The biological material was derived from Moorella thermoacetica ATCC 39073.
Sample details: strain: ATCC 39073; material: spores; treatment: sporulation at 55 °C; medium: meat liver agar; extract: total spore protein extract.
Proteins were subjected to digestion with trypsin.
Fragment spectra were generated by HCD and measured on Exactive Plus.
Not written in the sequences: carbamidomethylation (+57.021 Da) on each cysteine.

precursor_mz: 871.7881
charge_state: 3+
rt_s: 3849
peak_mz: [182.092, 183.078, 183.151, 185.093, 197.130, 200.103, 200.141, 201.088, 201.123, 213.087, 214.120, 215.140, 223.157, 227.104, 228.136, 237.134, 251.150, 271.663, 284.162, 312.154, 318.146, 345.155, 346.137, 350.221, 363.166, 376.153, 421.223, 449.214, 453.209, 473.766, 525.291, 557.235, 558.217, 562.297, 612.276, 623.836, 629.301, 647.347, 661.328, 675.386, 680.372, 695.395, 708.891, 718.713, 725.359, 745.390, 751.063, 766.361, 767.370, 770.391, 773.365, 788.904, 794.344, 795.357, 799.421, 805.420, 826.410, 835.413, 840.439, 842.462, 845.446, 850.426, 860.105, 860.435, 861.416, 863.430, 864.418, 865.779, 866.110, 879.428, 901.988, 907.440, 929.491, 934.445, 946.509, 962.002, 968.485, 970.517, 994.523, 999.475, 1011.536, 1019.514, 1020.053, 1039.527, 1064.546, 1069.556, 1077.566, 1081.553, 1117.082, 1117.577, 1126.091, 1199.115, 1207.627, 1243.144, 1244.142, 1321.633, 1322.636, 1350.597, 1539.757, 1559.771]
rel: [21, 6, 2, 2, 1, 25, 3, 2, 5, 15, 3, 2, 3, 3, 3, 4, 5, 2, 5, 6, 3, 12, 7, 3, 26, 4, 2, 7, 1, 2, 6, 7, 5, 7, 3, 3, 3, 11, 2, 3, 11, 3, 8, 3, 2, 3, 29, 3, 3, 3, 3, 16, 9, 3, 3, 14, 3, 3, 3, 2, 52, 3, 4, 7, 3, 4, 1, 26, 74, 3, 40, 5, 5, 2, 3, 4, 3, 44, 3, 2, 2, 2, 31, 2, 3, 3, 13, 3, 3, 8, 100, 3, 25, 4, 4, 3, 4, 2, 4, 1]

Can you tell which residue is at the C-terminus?
That is arginine (R).

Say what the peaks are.
271.663 = y4^2+, 473.766 = y8^2+, 623.836 = y11^2+, 680.372 = y12^2+, 708.891 = y13^2+, 788.904 = y14^2+, 845.446 = y15^2+, 901.988 = y16^2+, 970.517 = y17^2+, 1020.053 = y18^2+, 1077.566 = y19^2+, 1126.091 = y20^2+, 751.063 = y20^3+, 1207.627 = y21^2+, 805.420 = y21^3+, 1243.144 = y22^2+, 200.103 = b2, 363.166 = b3, 525.291 = y4-17, 695.395 = y6-17, 842.462 = y7-17, 929.491 = y8-17, 1559.771 = y14-17, 962.002 = y17-17^2+, 1011.536 = y18-17^2+, 1117.082 = y20-18^2+, 1117.577 = y20-17^2+, 1199.115 = y21-17^2+, 182.092 = b2-18, 183.078 = b2-17, 345.155 = b3-18, 346.137 = b3-17, 557.235 = b5-18, 558.217 = b5-17, 794.344 = b7-17, 865.779 = precursor-18^3+, 866.110 = precursor-17^3+, 185.093 = internal PD-28, 201.123 = internal LS, 213.087 = internal PD, 214.120 = internal NV, 223.157 = internal HI-28, 237.134 = internal VH, 251.150 = internal HI, 312.154 = internal PDV, 350.221 = internal VHI, 376.153 = internal YPD, 449.214 = internal PDVH, 562.297 = internal PDVHI, 675.386 = internal PDVHII

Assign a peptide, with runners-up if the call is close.
QAYPDVHIICGLSNVSFGLPNRR (0.90)